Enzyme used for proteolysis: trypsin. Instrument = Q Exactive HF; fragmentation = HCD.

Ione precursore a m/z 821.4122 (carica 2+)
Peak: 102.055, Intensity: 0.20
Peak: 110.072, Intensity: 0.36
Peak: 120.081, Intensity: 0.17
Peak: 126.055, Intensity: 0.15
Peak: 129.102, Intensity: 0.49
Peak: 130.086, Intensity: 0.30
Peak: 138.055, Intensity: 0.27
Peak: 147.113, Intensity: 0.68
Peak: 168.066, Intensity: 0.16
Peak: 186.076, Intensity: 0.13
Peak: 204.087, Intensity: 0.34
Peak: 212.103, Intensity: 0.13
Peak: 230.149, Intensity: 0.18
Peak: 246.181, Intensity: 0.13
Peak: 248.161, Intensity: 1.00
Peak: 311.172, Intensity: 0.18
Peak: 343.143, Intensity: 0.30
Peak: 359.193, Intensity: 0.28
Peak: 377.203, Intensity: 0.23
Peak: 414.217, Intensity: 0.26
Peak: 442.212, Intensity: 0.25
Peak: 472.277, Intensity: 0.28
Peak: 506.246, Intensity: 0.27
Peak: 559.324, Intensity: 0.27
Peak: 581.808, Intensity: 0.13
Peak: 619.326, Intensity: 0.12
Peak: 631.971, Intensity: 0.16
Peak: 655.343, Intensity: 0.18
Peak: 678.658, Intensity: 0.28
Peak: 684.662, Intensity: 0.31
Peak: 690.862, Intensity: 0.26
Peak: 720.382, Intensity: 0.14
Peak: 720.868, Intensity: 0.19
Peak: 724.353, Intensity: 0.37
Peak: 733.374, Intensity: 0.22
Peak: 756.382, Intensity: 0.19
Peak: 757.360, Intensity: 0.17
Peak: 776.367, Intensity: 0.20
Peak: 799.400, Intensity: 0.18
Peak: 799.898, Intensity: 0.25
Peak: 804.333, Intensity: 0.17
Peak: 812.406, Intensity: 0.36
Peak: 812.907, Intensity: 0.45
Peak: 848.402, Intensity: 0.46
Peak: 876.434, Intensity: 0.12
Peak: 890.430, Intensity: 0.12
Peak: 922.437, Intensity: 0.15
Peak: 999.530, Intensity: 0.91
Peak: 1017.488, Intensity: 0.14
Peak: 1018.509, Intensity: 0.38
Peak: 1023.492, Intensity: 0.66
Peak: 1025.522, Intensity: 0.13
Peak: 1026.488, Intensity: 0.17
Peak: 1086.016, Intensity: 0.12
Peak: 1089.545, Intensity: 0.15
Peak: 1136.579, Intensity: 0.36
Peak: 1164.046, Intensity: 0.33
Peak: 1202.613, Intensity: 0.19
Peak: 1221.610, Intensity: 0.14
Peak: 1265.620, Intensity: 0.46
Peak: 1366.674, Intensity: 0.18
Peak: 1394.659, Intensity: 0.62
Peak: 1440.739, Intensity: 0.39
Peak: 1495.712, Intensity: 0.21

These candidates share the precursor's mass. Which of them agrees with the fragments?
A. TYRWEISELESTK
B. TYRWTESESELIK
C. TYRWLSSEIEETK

C, namely TYRWLSSEIEETK.

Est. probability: 0.99
Peak assignments: 248.161: y2+; 147.113: y1+; 1023.492: b8+; 1394.659: b11+; 129.102: y1-H2O+; 1265.620: b10+; 812.907: prec-H2O++ isotope; 1136.579: b9+; 812.406: prec-H2O++; 130.086: y1-NH3+; 359.193: y3-H2O+; 506.246: y4+; 377.203: y3+; 1495.712: b12+; 102.055: imm(E); 1366.674: a11+; 230.149: y2-H2O+; 922.437: y8+; 1221.610: y10+; 720.382: b5+; 619.326: y5+; 876.434: b7-H2O+